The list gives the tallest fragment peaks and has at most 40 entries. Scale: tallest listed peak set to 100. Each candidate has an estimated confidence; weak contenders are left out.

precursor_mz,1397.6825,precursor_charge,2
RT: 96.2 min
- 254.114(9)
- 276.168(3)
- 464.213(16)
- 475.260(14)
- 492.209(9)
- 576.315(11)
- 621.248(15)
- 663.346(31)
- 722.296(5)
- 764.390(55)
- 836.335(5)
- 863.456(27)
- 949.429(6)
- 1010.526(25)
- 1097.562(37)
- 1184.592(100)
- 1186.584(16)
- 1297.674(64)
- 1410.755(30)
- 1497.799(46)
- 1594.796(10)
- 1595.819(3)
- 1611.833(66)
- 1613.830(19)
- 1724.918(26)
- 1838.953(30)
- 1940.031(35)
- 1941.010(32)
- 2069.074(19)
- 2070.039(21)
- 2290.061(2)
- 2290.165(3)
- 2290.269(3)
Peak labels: 276.168 (y2), 475.260 (y4), 492.209 (PSSGY internal), 576.315 (y5), 621.248 (PSSGYE internal), 663.346 (y6), 764.390 (y7), 863.456 (y8), 1010.526 (y9), 1097.562 (y10), 1184.592 (y11), 1297.674 (y12), 1410.755 (y13), 1497.799 (y14), 1594.796 (y15-NH3), 1611.833 (y15), 1724.918 (y16), 1838.953 (y17), 1940.031 (y18), 2069.074 (y19)
Ranking:
- FSPSSGYETNLNSLLSSFVTSTAQTR, 0.99
PTMs: none
Chemical formula: C121H188N32O44
Monoisotopic mass: 2793.3457 Da
Share of listed intensity explained: 82%
Backbone bonds with an ion: 17 of 25
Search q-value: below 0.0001
Observed mass: 2793.350 Da

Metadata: Derived from Arabidopsis thaliana. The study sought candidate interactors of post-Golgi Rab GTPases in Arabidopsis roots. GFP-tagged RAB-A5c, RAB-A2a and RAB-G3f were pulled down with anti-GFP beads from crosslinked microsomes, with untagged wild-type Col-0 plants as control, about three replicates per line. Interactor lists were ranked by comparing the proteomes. Recorded for this sample: strain: Col-0; material: roots; treatment: naphthyl acetic acid; dose: 5 µM; time: 3 days after treatment (17 days growth); medium: 0.3x Murashige and Skoog, 1% sucrose, liquid; extract: anti-GFP co-immunoprecipitation of crosslinked microsomes. The proteins were cleaved with trypsin. The instrument in this experiment was Q Exactive.